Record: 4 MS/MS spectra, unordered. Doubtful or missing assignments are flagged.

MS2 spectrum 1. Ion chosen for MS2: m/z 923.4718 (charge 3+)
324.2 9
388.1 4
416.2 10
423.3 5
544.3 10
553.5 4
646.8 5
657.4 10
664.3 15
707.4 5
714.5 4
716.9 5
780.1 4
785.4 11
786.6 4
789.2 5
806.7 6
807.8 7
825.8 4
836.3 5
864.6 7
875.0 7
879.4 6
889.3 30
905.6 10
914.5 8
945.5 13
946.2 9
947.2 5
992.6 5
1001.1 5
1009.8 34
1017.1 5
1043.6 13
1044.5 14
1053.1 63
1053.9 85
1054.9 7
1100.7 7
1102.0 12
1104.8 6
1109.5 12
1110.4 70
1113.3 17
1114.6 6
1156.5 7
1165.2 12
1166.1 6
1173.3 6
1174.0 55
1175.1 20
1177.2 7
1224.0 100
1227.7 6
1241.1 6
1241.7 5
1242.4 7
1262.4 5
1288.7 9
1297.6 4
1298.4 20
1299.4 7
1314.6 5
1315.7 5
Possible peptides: no reliable match

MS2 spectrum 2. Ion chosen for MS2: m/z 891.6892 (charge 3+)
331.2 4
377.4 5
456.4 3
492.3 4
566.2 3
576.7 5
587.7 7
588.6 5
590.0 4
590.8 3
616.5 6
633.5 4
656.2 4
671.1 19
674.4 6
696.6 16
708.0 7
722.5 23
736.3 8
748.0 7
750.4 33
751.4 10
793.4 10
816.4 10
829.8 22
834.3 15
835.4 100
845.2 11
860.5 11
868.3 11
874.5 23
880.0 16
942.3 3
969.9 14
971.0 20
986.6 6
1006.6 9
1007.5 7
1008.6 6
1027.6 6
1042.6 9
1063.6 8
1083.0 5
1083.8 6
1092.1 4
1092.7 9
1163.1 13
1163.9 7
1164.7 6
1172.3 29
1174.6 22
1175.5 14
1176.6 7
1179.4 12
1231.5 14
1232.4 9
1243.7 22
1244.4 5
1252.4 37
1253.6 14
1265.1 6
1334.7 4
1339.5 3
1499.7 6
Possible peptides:
1. AVC[+57.0215]C[+57.0215]EDH[+57.0215]IHC[+57.0215]C[+57.0215]PAGFQC[+57.0215]HTEK (favoured, 65%)
2. AVC[+57.0215]C[+57.0215]EDHIH[+57.0215]C[+57.0215]C[+57.0215]PAGFQC[+57.0215]HTEK (outside chance, 5%)
Fragment annotation (first sequence): 377.4 y3 | 674.4 y5 | 1006.6 y8 | 1174.6 y10 | 587.7 y10(2+) | 1334.7 y11 | 748.0 y12(2+) | 816.4 y13(2+) | 969.9 y15(2+) | 1027.6 y16(2+) | 1092.1 y17(2+) | 1172.3 y18(2+) | 1252.4 y19(2+) | 835.4 y19(3+) | 868.3 y20(3+) | 331.2 b3 | 1042.6 b8 | 1179.4 b9 | 1339.5 b10 | 750.4 b11(2+) | 834.3 b13(2+) | 656.2 y5-H2O | 1083.0 y17-H2O(2+) | 1163.1 y18-H2O(2+) | 1007.5 y8 isotope | 1175.5 y10 isotope

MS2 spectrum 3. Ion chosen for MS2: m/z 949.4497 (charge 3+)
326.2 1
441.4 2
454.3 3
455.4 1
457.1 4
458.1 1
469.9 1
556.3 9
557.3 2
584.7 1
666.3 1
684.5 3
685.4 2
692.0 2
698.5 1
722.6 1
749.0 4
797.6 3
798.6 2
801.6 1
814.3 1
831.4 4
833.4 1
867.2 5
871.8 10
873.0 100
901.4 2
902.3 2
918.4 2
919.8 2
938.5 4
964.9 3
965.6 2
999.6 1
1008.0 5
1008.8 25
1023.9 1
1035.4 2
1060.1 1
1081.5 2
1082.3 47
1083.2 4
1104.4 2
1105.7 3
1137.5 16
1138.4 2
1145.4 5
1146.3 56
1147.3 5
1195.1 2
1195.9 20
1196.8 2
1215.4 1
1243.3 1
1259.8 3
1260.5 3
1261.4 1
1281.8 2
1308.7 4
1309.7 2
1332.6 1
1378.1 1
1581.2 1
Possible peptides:
1. DDPEVQFSWFVDDVEVHTAQ[+0.9840]TKPR (outside chance, 30%)
2. DDPEVQFSWFVDDVEVHTAQTKPR isolated at M+1 (outside chance, 5%)
Fragment annotation (first sequence): 749.0 y13(2+) | 871.8 y15(2+) | 964.9 y16(2+) | 1008.8 y17(2+) | 1082.3 y18(2+) | 1146.3 y19(2+) | 1195.9 y20(2+) | 797.6 y20(3+) | 1260.5 y21(2+) | 1308.7 y22(2+) | 873.0 y22(3+) | 457.1 b4 | 556.3 b5 | 831.4 b7 | 918.4 b8 | 901.4 b8-NH3 | 1137.5 y19-H2O(2+) or y19-NH3(2+) | 458.1 b4 isotope | 557.3 b5 isotope

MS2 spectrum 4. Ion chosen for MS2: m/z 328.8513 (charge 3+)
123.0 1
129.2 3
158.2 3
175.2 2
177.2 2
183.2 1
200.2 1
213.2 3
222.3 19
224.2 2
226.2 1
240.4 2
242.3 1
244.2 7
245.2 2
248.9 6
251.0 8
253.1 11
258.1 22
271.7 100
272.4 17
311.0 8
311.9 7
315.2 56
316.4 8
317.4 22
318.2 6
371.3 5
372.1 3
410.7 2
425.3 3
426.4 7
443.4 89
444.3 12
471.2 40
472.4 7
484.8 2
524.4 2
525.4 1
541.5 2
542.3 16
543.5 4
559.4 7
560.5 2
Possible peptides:
1. SNLKVHMR (uncertain, 45%)
2. KLNDAQAPK (outside chance, 30%)
Fragment annotation (first sequence): 315.2 b3 | 222.3 b4(2+) or y3(2+) | 271.7 y4(2+) or b5(2+) | 443.4 y3 or b4 | 542.3 y4 or b5

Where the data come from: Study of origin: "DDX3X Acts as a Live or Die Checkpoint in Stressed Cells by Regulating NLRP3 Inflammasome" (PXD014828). organism=Mus musculus. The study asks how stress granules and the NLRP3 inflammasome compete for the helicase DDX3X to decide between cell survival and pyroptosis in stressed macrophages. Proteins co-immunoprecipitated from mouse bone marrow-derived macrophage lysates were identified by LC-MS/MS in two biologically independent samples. Digested with trypsin. Instrument | Q Exactive. Fragment m/z values are accurate only to about 0.5.